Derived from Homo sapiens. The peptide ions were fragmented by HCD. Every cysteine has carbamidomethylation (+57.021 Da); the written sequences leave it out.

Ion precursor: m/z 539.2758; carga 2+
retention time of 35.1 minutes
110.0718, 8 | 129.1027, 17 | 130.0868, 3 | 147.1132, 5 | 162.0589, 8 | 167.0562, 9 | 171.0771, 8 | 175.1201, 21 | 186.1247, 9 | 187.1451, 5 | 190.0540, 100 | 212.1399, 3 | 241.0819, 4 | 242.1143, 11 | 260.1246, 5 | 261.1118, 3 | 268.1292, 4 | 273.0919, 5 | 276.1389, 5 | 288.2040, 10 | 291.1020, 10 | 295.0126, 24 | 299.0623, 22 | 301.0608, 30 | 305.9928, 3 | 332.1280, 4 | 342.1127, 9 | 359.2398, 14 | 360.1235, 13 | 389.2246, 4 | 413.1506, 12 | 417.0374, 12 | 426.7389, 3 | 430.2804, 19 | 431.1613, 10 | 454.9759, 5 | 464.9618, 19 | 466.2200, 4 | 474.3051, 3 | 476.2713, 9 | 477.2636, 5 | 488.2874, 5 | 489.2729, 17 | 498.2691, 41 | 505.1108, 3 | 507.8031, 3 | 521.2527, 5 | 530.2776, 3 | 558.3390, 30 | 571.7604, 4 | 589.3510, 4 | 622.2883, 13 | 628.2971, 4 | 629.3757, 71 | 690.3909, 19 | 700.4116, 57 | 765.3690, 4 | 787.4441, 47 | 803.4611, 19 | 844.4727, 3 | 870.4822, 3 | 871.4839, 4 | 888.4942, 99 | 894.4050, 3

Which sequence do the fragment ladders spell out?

The precursor ion at m/z 539.2758 carries charge 2+, so its neutral mass is 1076.537 Da.

y series (read from the C-terminus; start 19.018, water plus a proton):
y1 175.1201: +156.1023 = R
y2 288.2040: +113.0839 = L/I
y3 359.2398: +71.0358 = A
y4 430.2804: +71.0406 = A
y5 558.3390: +128.0586 = Q
y6 629.3757: +71.0367 = A
y7 700.4116: +71.0359 = A
y8 787.4441: +87.0325 = S
y9 888.4942: +101.0501 = T
Interval from the last y ion to the full peptide (MH+): 189.05 = M(+15.99) with the terminal +42.01

Here is the b series, read from the N-terminus and starting from a proton (1.007):
b1 190.0540: +189.0467 = M(+15.99) with the terminal +42.01
b2 291.1020: +101.0480 = T

Matched peptide: (ac)-M(ox)TSAAQAALR. Calculated mass: 1076.528 Da. Note that the steps do not separate L from I.

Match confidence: secure, 99%
Marked peaks:
mz,ion
162.0589,a1
175.1201,y1
190.0540,b1
242.1143,internal-TSA-H2O
260.1246,internal-TSA
273.0919,b2-H2O
288.2040,y2
291.1020,b2
359.2398,y3
360.1235,b3-H2O
430.2804,y4
431.1613,b4-H2O
558.3390,y5
629.3757,y6
700.4116,y7
787.4441,y8
870.4822,y9-H2O
888.4942,y9